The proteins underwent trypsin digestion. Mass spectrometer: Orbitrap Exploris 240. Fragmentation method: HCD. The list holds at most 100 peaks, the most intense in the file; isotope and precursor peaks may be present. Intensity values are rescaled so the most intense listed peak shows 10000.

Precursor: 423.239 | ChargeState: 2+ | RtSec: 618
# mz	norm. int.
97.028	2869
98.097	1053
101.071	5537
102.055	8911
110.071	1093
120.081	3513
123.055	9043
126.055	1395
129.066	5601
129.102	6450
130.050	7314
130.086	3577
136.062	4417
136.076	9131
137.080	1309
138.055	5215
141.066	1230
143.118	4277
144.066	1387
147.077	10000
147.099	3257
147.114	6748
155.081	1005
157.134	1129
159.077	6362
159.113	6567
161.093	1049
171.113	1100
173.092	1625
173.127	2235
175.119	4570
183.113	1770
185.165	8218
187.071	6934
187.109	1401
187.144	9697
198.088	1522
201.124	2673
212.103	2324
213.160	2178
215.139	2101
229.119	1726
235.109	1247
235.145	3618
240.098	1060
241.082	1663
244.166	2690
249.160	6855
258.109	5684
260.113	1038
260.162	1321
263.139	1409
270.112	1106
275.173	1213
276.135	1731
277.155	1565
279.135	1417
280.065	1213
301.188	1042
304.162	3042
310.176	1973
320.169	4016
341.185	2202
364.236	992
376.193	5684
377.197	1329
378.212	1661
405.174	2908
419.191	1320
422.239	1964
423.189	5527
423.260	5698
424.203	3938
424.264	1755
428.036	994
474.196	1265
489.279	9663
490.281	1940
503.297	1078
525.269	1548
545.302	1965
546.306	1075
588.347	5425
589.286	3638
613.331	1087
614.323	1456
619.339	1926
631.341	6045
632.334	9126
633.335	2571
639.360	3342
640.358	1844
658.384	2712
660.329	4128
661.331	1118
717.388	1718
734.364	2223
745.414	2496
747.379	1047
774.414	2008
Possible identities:
1. TLEQAGVK: 0.85
Chemical formula: C36H64N10O13
Calculated mass: 844.4654 Da
Bond coverage: 2 of 7
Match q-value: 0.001
Observed mass: 844.463 Da
Order not fixed by the main ion series: T1-L2, E3-V7
Labelled peaks: y1 (147.114) | y6 (631.341) | b2 (215.139) | y1-H2O (129.102) | y1-NH3 (130.086) | y6-H2O (613.331) | y6-NH3 (614.323) | b5-H2O (525.269) | a2 (187.144) | Imm-Q (101.071) | Imm-E (102.055)